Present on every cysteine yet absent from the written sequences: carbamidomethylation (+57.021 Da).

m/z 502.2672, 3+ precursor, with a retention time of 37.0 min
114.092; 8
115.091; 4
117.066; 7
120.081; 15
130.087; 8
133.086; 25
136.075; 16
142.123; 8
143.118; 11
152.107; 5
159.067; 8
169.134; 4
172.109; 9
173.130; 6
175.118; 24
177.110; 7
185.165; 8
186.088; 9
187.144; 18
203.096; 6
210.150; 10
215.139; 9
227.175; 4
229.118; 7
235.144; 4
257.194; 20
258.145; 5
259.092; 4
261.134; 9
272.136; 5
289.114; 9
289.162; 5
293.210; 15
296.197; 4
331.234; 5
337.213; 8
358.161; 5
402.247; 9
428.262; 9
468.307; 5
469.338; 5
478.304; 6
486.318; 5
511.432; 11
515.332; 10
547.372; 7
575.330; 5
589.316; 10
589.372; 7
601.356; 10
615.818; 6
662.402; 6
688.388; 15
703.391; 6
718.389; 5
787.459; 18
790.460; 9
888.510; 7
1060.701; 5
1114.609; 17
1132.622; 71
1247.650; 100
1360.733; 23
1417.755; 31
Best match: SGLDEGRQFLLNR [99%]
Elemental formula: C64H105N21O21
Monoisotopic mass: 1503.7794 Da
Precursor error: +0.3 ppm
Explained intensity: 48%
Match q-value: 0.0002
Protein: mRNA decay factor PAT1 domain-containing protein (LOC112285643, A0A2K1K875)
Location: 115-127
Observed mass: 1503.780 Da
Residues whose order the peaks leave open: E5-R7
Fragment ions: 1247.650: y10; 1132.622: y9; 1417.755: y12; 175.118: y1; 1360.733: y11; 1114.609: y9-H2O; 120.081: F immonium; 515.332: y4; 790.460: y6; 402.247: y3; 117.066: a2; 229.118: internal LD; 615.818: y10-NH3^2; 662.402: y5; 272.136: y2-NH3; 358.161: internal LDE; 289.162: y2; 258.145: b3; 227.175: internal LL

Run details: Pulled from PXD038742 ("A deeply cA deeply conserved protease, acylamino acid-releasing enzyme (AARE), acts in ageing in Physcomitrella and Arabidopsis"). Sample details: organism: Physcomitrella patens. The peptides result from digestion with trypsin. Note that the instrument was Q Exactive.